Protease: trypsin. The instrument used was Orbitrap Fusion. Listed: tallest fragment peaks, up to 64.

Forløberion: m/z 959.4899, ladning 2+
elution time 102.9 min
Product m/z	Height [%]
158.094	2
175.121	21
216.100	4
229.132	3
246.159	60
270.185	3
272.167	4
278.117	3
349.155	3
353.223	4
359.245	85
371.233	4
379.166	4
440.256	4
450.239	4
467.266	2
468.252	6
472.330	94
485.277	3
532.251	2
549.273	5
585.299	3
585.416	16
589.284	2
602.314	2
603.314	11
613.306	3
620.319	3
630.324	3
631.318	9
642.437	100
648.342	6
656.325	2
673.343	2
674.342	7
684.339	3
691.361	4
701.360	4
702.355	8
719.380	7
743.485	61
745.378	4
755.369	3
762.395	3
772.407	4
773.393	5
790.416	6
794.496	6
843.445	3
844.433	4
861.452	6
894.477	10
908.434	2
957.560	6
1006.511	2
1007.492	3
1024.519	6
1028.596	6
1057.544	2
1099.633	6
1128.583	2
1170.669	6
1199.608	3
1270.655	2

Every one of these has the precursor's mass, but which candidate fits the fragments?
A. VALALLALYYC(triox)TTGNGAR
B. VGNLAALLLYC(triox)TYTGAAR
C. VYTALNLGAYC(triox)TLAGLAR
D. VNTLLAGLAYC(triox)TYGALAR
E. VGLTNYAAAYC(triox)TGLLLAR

Answer: E

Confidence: 90%
Marked peaks: 158.094: y1-NH3; 175.121: y1; 216.100: internal TN; 229.132: y2-NH3; 246.159: y2; 270.185: b3; 278.117: internal NY; 349.155: internal NYA; 353.223: b4-H2O; 359.245: y3; 371.233: b4; 379.166: internal TNY; 467.266: b5-H2O; 468.252: b5-NH3; 472.330: y4; 485.277: b5; 585.416: y5; 630.324: b6-H2O; 631.318: b6-NH3; 642.437: y6; 648.342: b6; 702.355: b7-NH3; 719.380: b7; 743.485: y7; 772.407: b8-H2O; 773.393: b8-NH3; 790.416: b8; 843.445: b9-H2O; 844.433: b9-NH3; 861.452: b9; 894.477: y8; 1006.511: b10-H2O; 1007.492: b10-NH3; 1024.519: b10; 1057.544: y9; 1128.583: y10; 1270.655: y12